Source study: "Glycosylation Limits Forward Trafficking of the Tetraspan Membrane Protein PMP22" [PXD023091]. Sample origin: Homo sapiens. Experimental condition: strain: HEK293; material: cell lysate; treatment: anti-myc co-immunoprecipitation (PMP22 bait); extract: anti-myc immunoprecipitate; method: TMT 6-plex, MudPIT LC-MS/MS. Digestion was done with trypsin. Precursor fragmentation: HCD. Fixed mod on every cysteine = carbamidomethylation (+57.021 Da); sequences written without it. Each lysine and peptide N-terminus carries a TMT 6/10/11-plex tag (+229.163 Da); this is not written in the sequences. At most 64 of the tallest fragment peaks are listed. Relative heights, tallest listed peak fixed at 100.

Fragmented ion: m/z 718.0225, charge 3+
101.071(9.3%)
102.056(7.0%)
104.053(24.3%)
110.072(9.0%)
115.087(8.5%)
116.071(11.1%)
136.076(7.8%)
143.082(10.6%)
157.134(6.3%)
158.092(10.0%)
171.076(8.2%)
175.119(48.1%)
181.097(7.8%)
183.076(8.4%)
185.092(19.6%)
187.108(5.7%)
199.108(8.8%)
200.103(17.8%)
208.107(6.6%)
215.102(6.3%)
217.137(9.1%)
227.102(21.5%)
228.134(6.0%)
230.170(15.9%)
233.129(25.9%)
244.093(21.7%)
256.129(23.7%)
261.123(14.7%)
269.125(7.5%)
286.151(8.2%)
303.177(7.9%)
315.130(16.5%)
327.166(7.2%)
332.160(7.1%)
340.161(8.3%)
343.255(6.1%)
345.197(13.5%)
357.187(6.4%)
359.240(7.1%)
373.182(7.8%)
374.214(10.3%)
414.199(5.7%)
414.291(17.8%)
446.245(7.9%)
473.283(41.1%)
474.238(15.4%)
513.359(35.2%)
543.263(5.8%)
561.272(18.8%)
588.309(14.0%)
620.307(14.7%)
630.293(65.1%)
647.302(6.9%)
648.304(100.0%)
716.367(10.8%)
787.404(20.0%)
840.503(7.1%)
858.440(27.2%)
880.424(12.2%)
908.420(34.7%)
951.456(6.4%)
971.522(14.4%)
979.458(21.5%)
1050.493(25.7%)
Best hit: DESSPYAAMLAAQDVAQR
How sure: almost certain, 99%
Close rivals: -
Monoisotopic mass: 2151.0469 Da | Mass error: -0.6 ppm | Bond coverage: 16 of 17 | Protein match: Small ribosomal subunit protein uS11 (RPS14, P62263) | Protein positions: 67-84 | Precursor neutral mass: 2151.046 Da | Residues the ladder does not order: P5-Y6
Peak identities: {"101.071": "immonium Q", "102.056": "immonium E", "104.053": "immonium M", "115.087": "internal AA-CO", "136.076": "immonium Y", "143.082": "internal AA", "158.092": "y1-NH3", "175.119": "y1", "185.092": "internal SP", "187.108": "internal DV-CO", "200.103": "internal AQ", "215.102": "internal DV", "230.170": "tag ion", "233.129": "internal PY-CO", "244.093": "internal QD", "261.123": "internal PY", "286.151": "y2-NH3", "303.177": "y2", "315.130": "internal AQD", "332.160": "internal PYA", "345.197": "b1", "357.187": "y3-NH3", "374.214": "y3", "414.199": "internal AQDV", "446.245": "a2", "473.283": "y4", "474.238": "b2", "543.263": "b3-H2O", "561.272": "b3", "588.309": "y5", "620.307": "a4", "630.293": "b4-H2O", "648.304": "b4", "716.367": "y6", "787.404": "y7", "858.440": "y8", "880.424": "a6", "908.420": "b6", "951.456": "a7", "971.522": "y9", "979.458": "b7", "1050.493": "b8"}